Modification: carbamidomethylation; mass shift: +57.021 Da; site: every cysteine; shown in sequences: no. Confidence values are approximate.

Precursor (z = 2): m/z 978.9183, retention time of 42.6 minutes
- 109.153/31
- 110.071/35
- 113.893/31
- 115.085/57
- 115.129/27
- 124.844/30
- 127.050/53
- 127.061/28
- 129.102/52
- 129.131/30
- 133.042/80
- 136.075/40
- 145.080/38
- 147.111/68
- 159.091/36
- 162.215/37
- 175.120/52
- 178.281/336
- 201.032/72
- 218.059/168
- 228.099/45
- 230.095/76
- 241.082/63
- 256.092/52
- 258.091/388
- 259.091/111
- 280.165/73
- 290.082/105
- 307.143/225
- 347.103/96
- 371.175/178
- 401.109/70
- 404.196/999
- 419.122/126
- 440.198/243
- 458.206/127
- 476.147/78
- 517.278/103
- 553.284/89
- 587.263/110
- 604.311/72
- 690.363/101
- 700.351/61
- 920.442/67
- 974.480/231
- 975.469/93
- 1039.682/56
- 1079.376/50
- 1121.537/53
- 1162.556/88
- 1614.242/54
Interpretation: GCEECTVFPCLSIPCK [very strong, 99%]
Elemental formula: C81H129N21O27S4
Monoisotopic mass: 1955.8250 Da
Mass error: -1.5 ppm
Share of listed intensity explained: 49%
Backbone bonds with an ion: 10 of 15
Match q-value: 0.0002
Source protein: Metalloproteinase inhibitor 1 (TIMP1, P01033)
Protein positions: 146-161
Observed mass: 1955.822 Da
Specificity: one end was not made by the enzyme
Fragment assignments:
404.196 y3+
974.480 y8+
307.143 y2+
371.175 PCL internal
218.059 b2+
458.206 PCLS internal
419.122 CEE internal
517.278 y4+
347.103 b3+
133.042 imm(C(cam))
476.147 b4+
604.311 y5+
401.109 CEE-H2O internal
147.111 y1+
1121.537 y9+
129.102 y1-H2O+

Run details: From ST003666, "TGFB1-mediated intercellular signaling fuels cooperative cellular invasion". This one is from Homo sapiens. The sample: material: conditioned medium; strain: follower subpopulation. Digest: trypsin. Instrument used: Thermo Orbitrap Fusion Lumos Tribrid. Fragmentation used: HCD.